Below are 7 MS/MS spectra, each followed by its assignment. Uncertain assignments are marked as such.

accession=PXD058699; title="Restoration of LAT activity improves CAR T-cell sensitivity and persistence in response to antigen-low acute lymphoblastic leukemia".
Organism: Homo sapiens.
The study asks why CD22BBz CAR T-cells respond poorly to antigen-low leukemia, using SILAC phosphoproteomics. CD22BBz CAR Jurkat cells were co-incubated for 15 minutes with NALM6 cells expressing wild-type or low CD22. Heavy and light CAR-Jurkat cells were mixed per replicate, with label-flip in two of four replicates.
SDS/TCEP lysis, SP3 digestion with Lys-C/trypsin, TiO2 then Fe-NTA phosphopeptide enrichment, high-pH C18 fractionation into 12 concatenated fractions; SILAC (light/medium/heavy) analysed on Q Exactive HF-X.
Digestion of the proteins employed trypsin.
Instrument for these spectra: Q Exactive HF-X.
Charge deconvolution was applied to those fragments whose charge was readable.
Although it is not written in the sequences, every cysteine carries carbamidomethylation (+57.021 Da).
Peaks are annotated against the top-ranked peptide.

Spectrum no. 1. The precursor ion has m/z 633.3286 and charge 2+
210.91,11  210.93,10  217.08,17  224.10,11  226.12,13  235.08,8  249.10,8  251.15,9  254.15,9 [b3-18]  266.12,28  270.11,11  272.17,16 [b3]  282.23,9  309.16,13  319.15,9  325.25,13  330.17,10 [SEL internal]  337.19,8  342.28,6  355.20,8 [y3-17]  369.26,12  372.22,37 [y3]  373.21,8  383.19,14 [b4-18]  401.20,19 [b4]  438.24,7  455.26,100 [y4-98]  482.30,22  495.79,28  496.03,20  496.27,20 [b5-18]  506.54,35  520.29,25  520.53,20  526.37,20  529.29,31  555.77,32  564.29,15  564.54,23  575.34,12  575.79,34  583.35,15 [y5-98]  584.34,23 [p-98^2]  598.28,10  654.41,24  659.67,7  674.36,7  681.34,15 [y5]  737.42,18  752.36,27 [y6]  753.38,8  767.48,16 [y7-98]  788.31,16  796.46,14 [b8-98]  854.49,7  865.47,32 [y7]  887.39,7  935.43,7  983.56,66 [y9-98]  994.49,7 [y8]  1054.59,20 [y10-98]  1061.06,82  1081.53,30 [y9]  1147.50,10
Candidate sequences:
  LASELAKT(+79.97)PQK (high)
Modified residues: phosphorylation on T8; Formula: C52H93N14O20P; Calculated mass: 1264.6428 Da; Intensity explained: 40%; Protein: Origin recognition complex subunit 2 (ORC2, Q13416); Position in protein: 109-119; Order taken from the database: L1-A2, K7-T8, P9-K11

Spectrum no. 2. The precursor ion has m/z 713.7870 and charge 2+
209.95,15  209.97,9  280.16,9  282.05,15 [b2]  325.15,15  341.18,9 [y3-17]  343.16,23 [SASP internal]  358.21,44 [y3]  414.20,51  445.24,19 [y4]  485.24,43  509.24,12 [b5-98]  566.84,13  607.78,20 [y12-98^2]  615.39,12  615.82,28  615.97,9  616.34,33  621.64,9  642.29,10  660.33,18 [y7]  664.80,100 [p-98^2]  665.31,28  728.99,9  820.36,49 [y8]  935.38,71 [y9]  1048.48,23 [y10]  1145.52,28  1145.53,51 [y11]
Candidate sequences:
  NS(+79.97)PLDCGSASPNK (high)
Modified residues: phosphorylation on S2; Formula: C53H88N17O25PS; Calculated mass: 1425.5596 Da; Intensity explained: 58%; Protein: Ankyrin repeat domain-containing protein 17 (ANKRD17, O75179); Position in protein: 2058-2070; Order taken from the database: N1-S2, G7-A9, P11-K13

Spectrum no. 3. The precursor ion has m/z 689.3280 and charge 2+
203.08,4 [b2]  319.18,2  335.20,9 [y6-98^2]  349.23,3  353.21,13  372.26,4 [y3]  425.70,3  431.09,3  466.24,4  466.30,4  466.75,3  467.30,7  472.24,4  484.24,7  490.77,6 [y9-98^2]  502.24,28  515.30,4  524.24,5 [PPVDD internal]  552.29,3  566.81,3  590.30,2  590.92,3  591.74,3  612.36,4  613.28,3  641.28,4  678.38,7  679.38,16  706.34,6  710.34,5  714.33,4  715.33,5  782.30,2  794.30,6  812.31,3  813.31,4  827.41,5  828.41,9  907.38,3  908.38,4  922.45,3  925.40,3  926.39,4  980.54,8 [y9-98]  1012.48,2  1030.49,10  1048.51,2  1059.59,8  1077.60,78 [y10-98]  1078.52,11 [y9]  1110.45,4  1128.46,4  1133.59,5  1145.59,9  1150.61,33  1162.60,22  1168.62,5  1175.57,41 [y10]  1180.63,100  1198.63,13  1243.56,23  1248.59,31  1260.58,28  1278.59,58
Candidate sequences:
  MAPPVDDLS(+79.97)PKK (fairly high)
Modified residues: phosphorylation on S9; Formula: C57H97N14O21PS; Calculated mass: 1376.6411 Da; Intensity explained: 23%; Protein: PHD finger protein 3 (PHF3, Q92576); Position in protein: 1125-1136; Order taken from the database: M1-A2, P4-S9, P10-K12

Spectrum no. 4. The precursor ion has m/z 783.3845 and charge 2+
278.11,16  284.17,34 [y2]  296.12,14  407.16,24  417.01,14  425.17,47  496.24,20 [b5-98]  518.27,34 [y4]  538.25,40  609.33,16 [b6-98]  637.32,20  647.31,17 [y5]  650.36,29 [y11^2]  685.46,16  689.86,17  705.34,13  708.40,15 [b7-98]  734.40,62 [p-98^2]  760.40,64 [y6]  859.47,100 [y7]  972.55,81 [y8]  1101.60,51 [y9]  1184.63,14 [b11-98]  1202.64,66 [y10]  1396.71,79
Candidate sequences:
  VS(+79.97)PTEIVLESFHK (high)
Modified residues: phosphorylation on S2; Formula: C68H109N16O24P; Calculated mass: 1564.7538 Da; Intensity explained: 67%; Protein: Protein NPAT (NPAT, Q14207); Position in protein: 1150-1162; Order taken from the database: V1-S2, S10-F11, H12-K13

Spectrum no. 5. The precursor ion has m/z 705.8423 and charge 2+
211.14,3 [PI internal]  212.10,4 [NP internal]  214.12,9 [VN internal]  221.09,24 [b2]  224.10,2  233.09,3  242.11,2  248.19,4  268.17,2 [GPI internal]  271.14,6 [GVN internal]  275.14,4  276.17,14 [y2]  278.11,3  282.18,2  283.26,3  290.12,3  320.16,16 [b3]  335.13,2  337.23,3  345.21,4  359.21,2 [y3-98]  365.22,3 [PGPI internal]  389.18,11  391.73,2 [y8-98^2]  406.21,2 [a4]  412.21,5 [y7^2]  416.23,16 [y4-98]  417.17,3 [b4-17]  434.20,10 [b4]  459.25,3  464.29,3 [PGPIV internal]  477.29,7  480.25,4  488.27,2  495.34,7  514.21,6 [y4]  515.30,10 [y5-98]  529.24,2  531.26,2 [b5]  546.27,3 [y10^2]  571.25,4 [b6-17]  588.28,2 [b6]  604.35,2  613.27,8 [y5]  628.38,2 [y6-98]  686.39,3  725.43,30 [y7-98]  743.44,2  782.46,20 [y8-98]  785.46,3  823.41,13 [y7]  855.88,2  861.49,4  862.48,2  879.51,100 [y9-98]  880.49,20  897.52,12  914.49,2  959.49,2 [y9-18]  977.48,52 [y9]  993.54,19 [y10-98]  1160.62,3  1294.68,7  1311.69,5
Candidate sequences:
  YGVNPGPIVGT(+79.97)TR (medium)
  YGVNPGPIVGTT(+79.97)R (very low)
The site of the modification is ambiguous.
Protein: Lamina-associated polypeptide 2, isoform alpha (TMPO, P42166); Position in protein: 127-139

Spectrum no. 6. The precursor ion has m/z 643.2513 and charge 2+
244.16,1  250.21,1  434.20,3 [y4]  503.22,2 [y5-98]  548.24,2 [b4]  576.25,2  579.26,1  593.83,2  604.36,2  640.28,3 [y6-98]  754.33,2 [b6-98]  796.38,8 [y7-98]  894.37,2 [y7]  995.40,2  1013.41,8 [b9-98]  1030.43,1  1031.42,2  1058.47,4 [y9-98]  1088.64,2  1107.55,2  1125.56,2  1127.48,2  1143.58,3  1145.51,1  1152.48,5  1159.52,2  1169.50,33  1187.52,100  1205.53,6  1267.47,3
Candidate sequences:
  EFDRHS(+79.97)GSDR (fairly high)
Modified residues: phosphorylation on S6; Formula: C48H73N18O22P; Calculated mass: 1284.4884 Da; Intensity explained: 16%; Protein: SERPINE1 mRNA-binding protein 1 (SERBP1, Q8NC51); Position in protein: 192-201; Order taken from the database: E1-D3, H5-S6, G7-R10

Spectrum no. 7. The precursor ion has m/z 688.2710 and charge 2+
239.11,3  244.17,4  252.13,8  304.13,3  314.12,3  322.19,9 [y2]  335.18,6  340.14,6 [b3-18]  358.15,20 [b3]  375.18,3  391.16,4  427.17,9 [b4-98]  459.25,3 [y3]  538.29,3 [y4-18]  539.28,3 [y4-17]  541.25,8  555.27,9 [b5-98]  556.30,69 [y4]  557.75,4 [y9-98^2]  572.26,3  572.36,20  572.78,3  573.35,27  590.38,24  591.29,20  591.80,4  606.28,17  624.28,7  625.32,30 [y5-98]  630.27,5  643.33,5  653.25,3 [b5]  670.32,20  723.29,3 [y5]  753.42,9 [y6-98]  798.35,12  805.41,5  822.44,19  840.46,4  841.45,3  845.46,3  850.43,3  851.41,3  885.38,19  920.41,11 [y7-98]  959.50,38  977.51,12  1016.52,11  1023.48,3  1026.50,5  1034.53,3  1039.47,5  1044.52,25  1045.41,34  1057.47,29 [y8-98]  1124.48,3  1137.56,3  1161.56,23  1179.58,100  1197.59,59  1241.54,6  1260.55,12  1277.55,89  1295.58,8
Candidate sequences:
  YGHS(+79.97)KS(+79.97)PHFR (high)
Modified residues: phosphorylation on S4 and phosphorylation on S6; Formula: C55H80N18O20P2; Calculated mass: 1374.5272 Da; Intensity explained: 24%; Protein: Probable RNA-binding protein 23 (RBM23, Q86U06); Position in protein: 137-146; Order taken from the database: Y1-H3, S4-K5, F9-R10